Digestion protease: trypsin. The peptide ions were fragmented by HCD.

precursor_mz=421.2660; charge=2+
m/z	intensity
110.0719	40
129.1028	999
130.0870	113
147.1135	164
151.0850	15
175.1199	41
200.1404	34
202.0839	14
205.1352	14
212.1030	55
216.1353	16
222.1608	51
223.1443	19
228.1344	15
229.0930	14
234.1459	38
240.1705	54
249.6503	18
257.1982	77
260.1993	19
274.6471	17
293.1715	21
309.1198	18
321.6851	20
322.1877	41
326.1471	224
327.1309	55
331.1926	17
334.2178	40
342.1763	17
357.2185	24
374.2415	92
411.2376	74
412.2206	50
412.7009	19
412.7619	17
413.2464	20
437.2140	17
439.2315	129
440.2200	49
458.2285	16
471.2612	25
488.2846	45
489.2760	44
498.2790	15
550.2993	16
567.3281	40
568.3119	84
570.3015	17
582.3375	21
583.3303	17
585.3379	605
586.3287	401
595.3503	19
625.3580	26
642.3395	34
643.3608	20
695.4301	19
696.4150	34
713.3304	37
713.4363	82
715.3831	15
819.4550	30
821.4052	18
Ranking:
#1 KKPNNIK - confident, 99%
Mods: none; Elemental formula: C37H68N12O10; Calculated mass: 840.5181 Da; Error: -0.8 ppm; Explained intensity: 63%; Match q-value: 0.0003; Neutral mass: 840.517 Da
Peaks accounted for: y1 at 147.1135, y2 at 260.1993, y3 at 374.2415, y4 at 488.2846, y5 at 585.3379, y5^2 at 293.1715, y6 at 713.4363, y6^2 at 357.2185, b2 at 257.1982, b5 at 582.3375, y1-H2O at 129.1028, y1-NH3 at 130.0870, y4-NH3 at 471.2612, y5-NH3 at 568.3119, b2-NH3 at 240.1705, internal PNN at 326.1471, internal NNI at 342.1763, internal PNNI at 439.2315